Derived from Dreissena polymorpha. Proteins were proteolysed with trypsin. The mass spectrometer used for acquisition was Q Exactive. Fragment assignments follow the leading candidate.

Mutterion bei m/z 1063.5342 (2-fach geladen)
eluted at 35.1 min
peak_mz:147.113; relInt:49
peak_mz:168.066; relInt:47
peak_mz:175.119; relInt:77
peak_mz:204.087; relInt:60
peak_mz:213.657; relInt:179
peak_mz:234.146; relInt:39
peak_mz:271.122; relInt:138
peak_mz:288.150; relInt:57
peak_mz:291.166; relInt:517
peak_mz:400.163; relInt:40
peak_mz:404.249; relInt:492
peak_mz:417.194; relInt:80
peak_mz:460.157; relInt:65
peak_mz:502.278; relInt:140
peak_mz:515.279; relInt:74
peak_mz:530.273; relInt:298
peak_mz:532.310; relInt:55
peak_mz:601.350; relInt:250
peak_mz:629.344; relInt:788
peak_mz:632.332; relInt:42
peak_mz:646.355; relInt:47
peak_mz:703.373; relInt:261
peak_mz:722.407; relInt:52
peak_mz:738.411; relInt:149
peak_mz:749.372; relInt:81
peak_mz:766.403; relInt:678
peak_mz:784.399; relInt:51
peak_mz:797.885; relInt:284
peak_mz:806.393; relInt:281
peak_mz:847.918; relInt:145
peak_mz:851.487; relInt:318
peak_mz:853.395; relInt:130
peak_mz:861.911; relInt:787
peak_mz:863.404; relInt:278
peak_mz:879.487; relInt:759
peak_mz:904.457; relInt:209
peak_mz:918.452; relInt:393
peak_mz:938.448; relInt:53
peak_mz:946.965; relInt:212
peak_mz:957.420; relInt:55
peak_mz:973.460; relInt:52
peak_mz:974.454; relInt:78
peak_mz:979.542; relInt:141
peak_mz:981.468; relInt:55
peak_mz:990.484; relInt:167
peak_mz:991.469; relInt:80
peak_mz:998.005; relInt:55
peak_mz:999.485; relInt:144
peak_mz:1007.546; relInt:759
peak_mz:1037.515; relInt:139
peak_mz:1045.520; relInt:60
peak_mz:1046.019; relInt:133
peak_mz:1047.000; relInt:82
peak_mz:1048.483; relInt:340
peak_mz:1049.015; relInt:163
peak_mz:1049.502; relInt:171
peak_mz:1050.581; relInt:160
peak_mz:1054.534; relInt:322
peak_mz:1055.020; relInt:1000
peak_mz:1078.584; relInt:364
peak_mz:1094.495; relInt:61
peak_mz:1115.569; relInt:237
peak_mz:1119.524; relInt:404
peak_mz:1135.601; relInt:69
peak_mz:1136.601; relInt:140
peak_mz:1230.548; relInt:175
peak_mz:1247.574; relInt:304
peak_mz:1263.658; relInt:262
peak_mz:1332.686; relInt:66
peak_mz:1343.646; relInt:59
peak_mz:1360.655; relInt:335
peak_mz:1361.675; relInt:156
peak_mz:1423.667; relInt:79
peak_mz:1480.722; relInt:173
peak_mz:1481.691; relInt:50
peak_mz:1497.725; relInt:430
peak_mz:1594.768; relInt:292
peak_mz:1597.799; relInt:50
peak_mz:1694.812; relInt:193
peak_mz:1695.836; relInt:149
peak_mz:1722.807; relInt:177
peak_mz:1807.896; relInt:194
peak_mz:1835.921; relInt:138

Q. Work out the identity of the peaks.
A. 147.113 is y1 | 234.146 is y2 | 291.166 is y3 | 404.249 is y4 | 532.310 is y5 | 646.355 is y6 | 703.373 is y7 | 863.404 is y8 | 991.469 is y9 | 1048.483 is y10 | 1119.524 is y11 | 1247.574 is y12 | 1360.655 is y13 | 1497.725 is y14 | 749.372 is y14 2+ | 998.005 is y18 2+ | 288.150 is b2 | 417.194 is b3 | 530.273 is b4 | 629.344 is b5 | 766.403 is b6 | 879.487 is b7 | 1007.546 is b8 | 1078.584 is b9 | 1135.601 is b10 | 1263.658 is b11 | 632.332 is b11 2+ | 1423.667 is b12 | 1480.722 is b13 | 1594.768 is b14 | 797.885 is b14 2+ | 1722.807 is b15 | 861.911 is b15 2+ | 1835.921 is b16 | 918.452 is b16 2+ | 946.965 is b17 2+ | 990.484 is b18 2+ | 515.279 is y5-NH3 | 973.460 is y9-H2O | 974.454 is y9-NH3 | 1230.548 is y12-NH3 | 1343.646 is y13-NH3 | 271.122 is b2-NH3 | 400.163 is b3-NH3 | 853.395 is b15-NH3 2+ | 938.448 is b17-NH3 2+ | 981.468 is b18-H2O 2+ | 502.278 is a4 | 601.350 is a5 | 738.411 is a6 | 851.487 is a7 | 1050.581 is a9 | 1694.812 is a15 | 1807.896 is a16 | 1054.534 is prec-H2O 2+ | 1055.020 is prec-NH3 2+ | 460.157 is int(QC[+57.0215]GN)

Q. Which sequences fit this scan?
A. MREIVHIQAGQC[+57.0215]GNQIGSK
Estimated confidence: 99%

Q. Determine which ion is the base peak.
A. m/z: 1055.020 | Ion: prec-NH3 2+ | Description: the whole peptide after loss of ammonia

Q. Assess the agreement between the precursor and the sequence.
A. Error +0.8 ppm vs. calculated m/z 1063.5333.

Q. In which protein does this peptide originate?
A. Tubulin beta chain (DPMN_082856, A0A9D3Y8V0), residues 1 to 19.